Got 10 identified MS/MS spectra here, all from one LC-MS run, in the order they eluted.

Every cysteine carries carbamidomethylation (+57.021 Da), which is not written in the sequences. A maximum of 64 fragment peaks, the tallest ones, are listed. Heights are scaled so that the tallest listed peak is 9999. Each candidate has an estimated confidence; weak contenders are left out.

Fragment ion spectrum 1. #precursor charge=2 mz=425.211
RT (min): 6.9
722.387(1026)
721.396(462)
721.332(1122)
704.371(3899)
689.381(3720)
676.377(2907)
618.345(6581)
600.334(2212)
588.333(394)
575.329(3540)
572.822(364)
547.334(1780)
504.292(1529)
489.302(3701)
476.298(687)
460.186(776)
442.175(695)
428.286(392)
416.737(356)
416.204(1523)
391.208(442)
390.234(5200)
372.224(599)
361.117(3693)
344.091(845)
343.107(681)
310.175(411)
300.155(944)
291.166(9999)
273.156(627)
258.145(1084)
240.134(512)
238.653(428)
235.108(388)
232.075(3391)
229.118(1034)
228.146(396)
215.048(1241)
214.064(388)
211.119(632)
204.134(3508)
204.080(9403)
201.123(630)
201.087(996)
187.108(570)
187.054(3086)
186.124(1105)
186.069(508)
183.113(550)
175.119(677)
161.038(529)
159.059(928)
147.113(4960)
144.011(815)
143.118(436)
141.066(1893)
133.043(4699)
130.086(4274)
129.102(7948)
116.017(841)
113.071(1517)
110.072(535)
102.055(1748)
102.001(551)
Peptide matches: {"CAEVVSGK": "99%"}
Bond coverage: 7 of 7; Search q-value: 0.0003; Organism: Homo sapiens
Labelled peaks:
147.113  y1
204.134  y2
291.166  y3
390.234  y4
489.302  y5
618.345  y6
689.381  y7
232.075  b2
361.117  b3
460.186  b4
129.102  y1-H2O
130.086  y1-NH3
186.124  y2-H2O
187.108  y2-NH3
273.156  y3-H2O
372.224  y4-H2O
600.334  y6-H2O
214.064  b2-H2O
343.107  b3-H2O
442.175  b4-H2O
133.043  a1
204.080  a2
416.204  precursor-H2O++
201.087  internal-AE
201.123  internal-EV-CO
229.118  internal-EV
300.155  internal-AEV
102.055  imm(E)
Another precursor seems to contribute: ARYLAEK, 2+, precursor 425.74. Ions: b2 228.146, b3 391.208, b4 504.292, b5 575.329, b6 704.371

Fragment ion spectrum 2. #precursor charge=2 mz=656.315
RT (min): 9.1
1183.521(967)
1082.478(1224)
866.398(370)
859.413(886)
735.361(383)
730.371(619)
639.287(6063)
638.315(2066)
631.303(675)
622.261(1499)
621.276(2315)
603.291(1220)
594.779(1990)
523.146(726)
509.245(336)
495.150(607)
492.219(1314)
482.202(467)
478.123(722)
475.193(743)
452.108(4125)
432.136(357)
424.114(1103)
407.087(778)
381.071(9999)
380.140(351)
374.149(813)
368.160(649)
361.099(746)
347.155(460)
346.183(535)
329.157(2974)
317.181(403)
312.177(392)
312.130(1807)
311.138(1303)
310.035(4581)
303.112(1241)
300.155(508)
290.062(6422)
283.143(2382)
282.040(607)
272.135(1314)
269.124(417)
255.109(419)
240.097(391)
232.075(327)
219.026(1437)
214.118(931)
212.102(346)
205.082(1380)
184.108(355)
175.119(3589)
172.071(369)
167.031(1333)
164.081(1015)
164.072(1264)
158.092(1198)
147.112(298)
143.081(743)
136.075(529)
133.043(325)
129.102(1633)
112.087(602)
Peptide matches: {"KTSEMEASSSVR": "90%"}
Bond coverage: 6 of 11; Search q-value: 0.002; Organism: Homo sapiens
Labelled peaks:
175.119  y1
735.361  y7
866.398  y8
1082.478  y10
1183.521  y11
317.181  b3
158.092  y1-NH3
300.155  b3-NH3
112.087  imm(R-NH3)

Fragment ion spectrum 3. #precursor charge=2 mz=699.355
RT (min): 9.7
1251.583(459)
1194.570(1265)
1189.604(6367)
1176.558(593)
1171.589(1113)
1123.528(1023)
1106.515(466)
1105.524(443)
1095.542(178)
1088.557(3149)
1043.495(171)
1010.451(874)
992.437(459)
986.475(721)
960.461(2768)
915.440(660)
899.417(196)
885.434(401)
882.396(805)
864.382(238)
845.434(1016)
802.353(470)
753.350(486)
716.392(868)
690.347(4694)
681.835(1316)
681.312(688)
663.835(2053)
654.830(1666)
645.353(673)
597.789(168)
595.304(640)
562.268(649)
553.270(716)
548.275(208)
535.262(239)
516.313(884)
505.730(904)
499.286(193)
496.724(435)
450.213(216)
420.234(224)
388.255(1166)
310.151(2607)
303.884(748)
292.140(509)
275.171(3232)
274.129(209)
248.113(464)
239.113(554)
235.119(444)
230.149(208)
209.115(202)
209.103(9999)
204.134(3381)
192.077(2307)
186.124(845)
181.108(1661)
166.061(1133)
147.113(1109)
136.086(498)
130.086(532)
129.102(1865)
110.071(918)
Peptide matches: {"AHTKDEAEQLAGK": "99%"}
Bond coverage: 12 of 12; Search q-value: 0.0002; Organism: Homo sapiens
Labelled peaks:
147.113  y1
204.134  y2
275.171  y3
388.255  y4
516.313  y5
645.353  y6
716.392  y7
845.434  y8
960.461  y9
1088.557  y10
1189.604  y11
595.304  y11++
663.835  y12++
209.103  b2
310.151  b3
553.270  b5
753.350  b7
882.396  b8
1010.451  b9
505.730  b9++
1123.528  b10
562.268  b10++
1194.570  b11
597.789  b11++
1251.583  b12
129.102  y1-H2O
130.086  y1-NH3
186.124  y2-H2O
499.286  y5-NH3
1171.589  y11-H2O
654.830  y12-H2O++
292.140  b3-H2O
420.234  b4-H2O
535.262  b5-H2O
864.382  b8-H2O
992.437  b9-H2O
496.724  b9-H2O++
1105.524  b10-H2O
1106.515  b10-NH3
1176.558  b11-H2O
181.108  a2
1095.542  a10
690.347  precursor-H2O++
230.149  internal-TK
239.113  internal-HT
110.071  imm(H)

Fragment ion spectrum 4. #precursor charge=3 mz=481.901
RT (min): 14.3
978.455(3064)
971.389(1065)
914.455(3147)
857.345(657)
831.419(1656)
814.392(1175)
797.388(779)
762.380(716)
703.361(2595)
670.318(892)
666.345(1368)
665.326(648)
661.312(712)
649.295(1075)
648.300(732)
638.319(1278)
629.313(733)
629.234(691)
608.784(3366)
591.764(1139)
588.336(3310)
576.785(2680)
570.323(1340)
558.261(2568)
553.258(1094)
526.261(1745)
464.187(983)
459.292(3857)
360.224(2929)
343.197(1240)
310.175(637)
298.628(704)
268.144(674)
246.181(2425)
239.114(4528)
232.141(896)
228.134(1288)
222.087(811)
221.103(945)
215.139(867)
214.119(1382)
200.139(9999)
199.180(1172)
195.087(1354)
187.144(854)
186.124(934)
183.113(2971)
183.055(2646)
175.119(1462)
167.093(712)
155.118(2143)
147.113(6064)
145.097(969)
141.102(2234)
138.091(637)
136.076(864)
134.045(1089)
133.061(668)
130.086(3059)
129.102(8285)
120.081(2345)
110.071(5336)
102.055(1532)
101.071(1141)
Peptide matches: {"NLTHM(+15.99)QDEVNVK": "99%"}
Bond coverage: 11 of 11; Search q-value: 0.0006; Organism: Homo sapiens
Labelled peaks:
147.113  y1
246.181  y2
360.224  y3
459.292  y4
588.336  y5
703.361  y6
831.419  y7
978.455  y8
558.261  y9++
608.784  y10++
665.326  y11++
228.134  b2
649.295  b11++
129.102  y1-H2O
130.086  y1-NH3
343.197  y3-NH3
570.323  y5-H2O
814.392  y7-NH3
914.455  y8-CH4SO
526.261  y9-CH4SO++
576.785  y10-CH4SO++
298.628  b5-NH3++
200.139  a2
186.124  internal-VN-CO
187.144  internal-LT-CO
214.119  internal-VN
215.139  internal-LT
221.103  internal-TH-H2O
239.114  internal-TH
101.071  imm(Q)
102.055  imm(E)
110.071  imm(H)

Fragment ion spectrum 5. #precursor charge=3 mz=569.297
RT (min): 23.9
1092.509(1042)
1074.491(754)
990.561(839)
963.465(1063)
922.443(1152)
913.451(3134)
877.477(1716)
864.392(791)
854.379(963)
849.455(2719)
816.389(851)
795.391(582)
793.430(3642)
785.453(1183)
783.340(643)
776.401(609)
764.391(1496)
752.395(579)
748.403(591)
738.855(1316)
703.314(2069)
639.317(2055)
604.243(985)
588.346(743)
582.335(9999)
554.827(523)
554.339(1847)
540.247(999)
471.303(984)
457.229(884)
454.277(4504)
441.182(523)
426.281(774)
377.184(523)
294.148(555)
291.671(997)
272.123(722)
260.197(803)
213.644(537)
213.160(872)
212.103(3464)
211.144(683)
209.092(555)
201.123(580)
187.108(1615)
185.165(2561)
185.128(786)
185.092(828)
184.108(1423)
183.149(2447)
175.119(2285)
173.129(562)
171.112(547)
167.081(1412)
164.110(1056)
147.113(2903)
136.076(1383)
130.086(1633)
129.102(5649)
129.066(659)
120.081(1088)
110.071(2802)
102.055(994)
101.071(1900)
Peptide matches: {"RTPVQPNPIVYM(+15.99)M(+15.99)K": "99%"}
Bond coverage: 8 of 13; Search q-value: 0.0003; Organism: Homo sapiens
Labelled peaks:
147.113  y1
294.148  y2
441.182  y3
604.243  y4
703.314  y5
913.451  y7
457.229  y7++
454.277  b4
582.335  b5
291.671  b5++
793.430  b7
129.102  y1-H2O
130.086  y1-NH3
377.184  y3-CH4SO
540.247  y4-CH4SO
639.317  y5-CH4SO
752.395  y6-CH4SO
849.455  y7-CH4SO
776.401  b7-NH3
426.281  a4
554.339  a5
101.071  imm(Q)
136.076  imm(Y)

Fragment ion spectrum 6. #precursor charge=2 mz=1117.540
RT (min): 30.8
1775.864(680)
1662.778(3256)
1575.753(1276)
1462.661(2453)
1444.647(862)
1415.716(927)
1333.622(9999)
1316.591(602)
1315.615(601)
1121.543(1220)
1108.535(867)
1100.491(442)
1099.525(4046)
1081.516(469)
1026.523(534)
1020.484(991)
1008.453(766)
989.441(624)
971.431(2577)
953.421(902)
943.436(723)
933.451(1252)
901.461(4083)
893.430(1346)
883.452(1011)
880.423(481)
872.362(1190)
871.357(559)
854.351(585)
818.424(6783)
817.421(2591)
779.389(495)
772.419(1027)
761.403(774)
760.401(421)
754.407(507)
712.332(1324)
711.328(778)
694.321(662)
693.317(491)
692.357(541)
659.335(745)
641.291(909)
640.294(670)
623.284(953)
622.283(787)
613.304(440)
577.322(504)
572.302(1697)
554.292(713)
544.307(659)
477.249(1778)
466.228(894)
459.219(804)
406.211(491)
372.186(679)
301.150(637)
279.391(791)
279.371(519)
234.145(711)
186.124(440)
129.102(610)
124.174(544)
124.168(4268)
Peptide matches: {"GKDASISLEPDLDNSGSNTVSK": "99%"}
Bond coverage: 14 of 21; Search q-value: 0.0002; Organism: Homo sapiens
Labelled peaks:
234.145  y2
692.357  y7
779.389  y8
893.430  y9
1008.453  y10
1121.543  y11
1333.622  y13
1462.661  y14
1575.753  y15
1662.778  y16
1775.864  y17
186.124  b2
301.150  b3
372.186  b4
459.219  b5
572.302  b6
659.335  b7
772.419  b8
901.461  b9
129.102  y1-H2O
1315.615  y13-H2O
1316.591  y13-NH3
1444.647  y14-H2O
554.292  b6-H2O
754.407  b8-H2O
883.452  b9-H2O
544.307  a6
1108.535  precursor-H2O++

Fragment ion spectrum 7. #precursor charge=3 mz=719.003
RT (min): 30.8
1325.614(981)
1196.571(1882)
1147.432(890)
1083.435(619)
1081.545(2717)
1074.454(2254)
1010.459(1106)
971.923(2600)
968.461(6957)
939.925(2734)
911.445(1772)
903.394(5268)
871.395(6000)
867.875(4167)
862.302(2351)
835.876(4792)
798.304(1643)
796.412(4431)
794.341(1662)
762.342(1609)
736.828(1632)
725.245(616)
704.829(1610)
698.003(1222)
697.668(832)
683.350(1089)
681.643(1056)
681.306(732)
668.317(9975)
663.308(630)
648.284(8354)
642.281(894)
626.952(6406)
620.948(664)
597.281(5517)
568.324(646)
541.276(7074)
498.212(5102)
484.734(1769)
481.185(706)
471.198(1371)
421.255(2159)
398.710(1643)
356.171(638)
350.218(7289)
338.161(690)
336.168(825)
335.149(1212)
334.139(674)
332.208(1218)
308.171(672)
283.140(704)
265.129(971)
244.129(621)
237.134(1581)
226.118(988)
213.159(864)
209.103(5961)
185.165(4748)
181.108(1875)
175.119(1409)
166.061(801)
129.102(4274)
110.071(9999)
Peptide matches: {"IVHAFDM(+15.99)EDLGDKAVYCR": "99%"}
Bond coverage: 17 of 17; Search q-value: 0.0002; Organism: Homo sapiens
Labelled peaks:
175.119  y1
335.149  y2
498.212  y3
597.281  y4
668.317  y5
796.412  y6
398.710  y6++
911.445  y7
968.461  y8
484.734  y8++
1081.545  y9
541.276  y9++
1196.571  y10
1325.614  y11
663.308  y11++
736.828  y12++
794.341  y13++
867.875  y14++
903.394  y15++
971.923  y16++
648.284  y16+++
681.306  y17+++
213.159  b2
350.218  b3
421.255  b4
568.324  b5
683.350  b6
1074.454  b9
481.185  y3-NH3
704.829  y12-CH4SO++
762.342  y13-CH4SO++
835.876  y14-CH4SO++
871.395  y15-CH4SO++
939.925  y16-CH4SO++
332.208  b3-H2O
1010.459  b9-CH4SO
185.165  a2
697.668  precursor-CH4SO+++
181.108  internal-HA-CO
209.103  internal-HA
237.134  internal-VH
244.129  internal-DK
308.171  internal-VHA
334.139  internal-AFD
356.171  internal-HAF
471.198  internal-HAFD
110.071  imm(H)
681.643  y17+++ M+1
698.003  precursor-CH4SO+++ M+1

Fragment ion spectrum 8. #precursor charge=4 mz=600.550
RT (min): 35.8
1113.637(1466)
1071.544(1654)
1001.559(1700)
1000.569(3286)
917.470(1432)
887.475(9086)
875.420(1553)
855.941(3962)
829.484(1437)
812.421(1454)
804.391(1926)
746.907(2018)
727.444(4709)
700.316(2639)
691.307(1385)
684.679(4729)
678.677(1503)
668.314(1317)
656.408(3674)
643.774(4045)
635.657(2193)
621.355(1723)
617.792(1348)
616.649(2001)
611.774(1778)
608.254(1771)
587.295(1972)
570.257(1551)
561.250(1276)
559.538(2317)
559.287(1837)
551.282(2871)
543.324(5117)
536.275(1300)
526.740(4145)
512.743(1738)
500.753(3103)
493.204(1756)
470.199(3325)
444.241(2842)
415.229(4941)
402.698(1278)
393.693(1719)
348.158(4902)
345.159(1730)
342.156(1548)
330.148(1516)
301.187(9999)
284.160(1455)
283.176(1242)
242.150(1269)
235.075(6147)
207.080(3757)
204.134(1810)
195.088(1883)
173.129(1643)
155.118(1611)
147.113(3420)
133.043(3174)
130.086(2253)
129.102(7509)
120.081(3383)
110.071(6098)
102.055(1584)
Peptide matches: {"M(+15.99)SIFGHSMGGHGALICALKNPGK": "99%"}
Bond coverage: 19 of 22; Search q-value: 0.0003; Organism: Homo sapiens
Labelled peaks:
147.113  y1
204.134  y2
301.187  y3
415.229  y4
543.324  y5
656.408  y6
727.444  y7
887.475  y8
444.241  y8++
1000.569  y9
1113.637  y10
621.355  y12++
746.907  y15++
812.421  y16++
855.941  y17++
616.649  y18+++
635.657  y19+++
684.679  y20+++
235.075  b2
348.158  b3
345.159  b6++
608.254  b12++
643.774  b13++
700.316  b14++
129.102  y1-H2O
130.086  y1-NH3
283.176  y3-H2O
284.160  y3-NH3
330.148  b3-H2O
691.307  b14-H2O++
207.080  a2
195.088  internal-GH
242.150  internal-GAL
342.156  internal-FGH
110.071  imm(H)
120.081  imm(F)
133.043  imm(C(cam))

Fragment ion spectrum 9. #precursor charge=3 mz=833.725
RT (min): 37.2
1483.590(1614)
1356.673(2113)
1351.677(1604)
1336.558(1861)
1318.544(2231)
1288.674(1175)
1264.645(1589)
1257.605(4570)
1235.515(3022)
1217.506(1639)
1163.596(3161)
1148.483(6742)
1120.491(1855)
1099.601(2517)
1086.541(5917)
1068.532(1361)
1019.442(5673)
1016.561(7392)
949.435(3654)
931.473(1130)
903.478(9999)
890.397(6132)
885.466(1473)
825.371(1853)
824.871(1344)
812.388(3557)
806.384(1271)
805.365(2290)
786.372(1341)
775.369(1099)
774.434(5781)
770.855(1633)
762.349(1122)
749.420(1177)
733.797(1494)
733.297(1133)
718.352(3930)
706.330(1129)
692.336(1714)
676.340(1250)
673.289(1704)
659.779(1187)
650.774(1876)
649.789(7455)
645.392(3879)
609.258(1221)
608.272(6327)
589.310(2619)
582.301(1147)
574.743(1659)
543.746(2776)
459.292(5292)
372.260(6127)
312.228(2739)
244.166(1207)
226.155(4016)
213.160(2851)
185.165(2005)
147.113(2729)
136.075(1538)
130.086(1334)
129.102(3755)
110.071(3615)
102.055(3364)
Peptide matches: {"DRFGLEGDEESTM(+15.99)LEESVSPKK": "99%"}
Bond coverage: 15 of 21; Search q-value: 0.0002; Organism: Homo sapiens
Labelled peaks:
147.113  y1
372.260  y3
459.292  y4
645.392  y6
774.434  y7
903.478  y8
1016.561  y9
1163.596  y10
582.301  y10++
1264.645  y11
1351.677  y12
676.340  y12++
589.310  b5
718.352  b6
775.369  b7
890.397  b8
1019.442  b9
1148.483  b10
574.743  b10++
1235.515  b11
1336.558  b12
1483.590  b13
129.102  y1-H2O
130.086  y1-NH3
885.466  y8-H2O
1099.601  y10-CH4SO
1217.506  b11-H2O
609.258  b11-H2O++
1318.544  b12-H2O
659.779  b12-H2O++
733.297  b13-H2O++
1120.491  a10
812.388  precursor-CH4SO+++
226.155  internal-PK
102.055  imm(E)
733.797  b13-H2O++ M+1

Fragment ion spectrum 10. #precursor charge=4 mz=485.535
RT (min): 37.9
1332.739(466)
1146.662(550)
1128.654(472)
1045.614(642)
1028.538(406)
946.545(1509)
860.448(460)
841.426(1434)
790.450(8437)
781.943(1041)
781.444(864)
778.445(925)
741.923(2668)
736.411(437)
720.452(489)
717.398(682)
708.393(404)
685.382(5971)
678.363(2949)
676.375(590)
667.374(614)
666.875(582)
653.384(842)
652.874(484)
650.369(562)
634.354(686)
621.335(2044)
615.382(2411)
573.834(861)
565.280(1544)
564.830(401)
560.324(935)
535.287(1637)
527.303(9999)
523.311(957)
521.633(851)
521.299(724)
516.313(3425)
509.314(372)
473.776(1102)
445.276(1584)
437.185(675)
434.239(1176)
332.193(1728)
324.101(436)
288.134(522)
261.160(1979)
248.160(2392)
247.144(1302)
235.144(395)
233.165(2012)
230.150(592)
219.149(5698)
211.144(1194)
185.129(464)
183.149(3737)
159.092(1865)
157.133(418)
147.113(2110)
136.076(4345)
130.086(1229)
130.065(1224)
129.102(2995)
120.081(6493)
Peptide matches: {"IFVPIKGRPAPEVTWTK": "99%"}
Bond coverage: 12 of 16; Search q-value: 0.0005; Organism: Homo sapiens
Labelled peaks:
147.113  y1
248.160  y2
434.239  y3
535.287  y4
634.354  y5
860.448  y7
1028.538  y9
621.335  y11++
685.382  y12++
741.923  y13++
790.450  y14++
527.303  y14+++
560.324  y15+++
261.160  b2
653.384  b12++
129.102  y1-H2O
130.086  y1-NH3
230.150  y2-H2O
676.375  y12-H2O++
781.444  y14-H2O++
781.943  y14-NH3++
233.165  a2
183.149  internal-PI-CO
211.144  internal-PI
219.149  internal-FV-CO
247.144  internal-FV
288.134  internal-TW
120.081  imm(F)
159.092  imm(W)

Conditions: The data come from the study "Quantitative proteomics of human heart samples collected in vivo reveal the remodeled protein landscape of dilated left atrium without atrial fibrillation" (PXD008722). The sample under study is from Homo sapiens. Sample details: material: right atrium biopsy; clinical group: mitral valve regurgitation; fraction: 7. The digest was prepared with trypsin. Fragmentation: HCD; instrument: Q Exactive.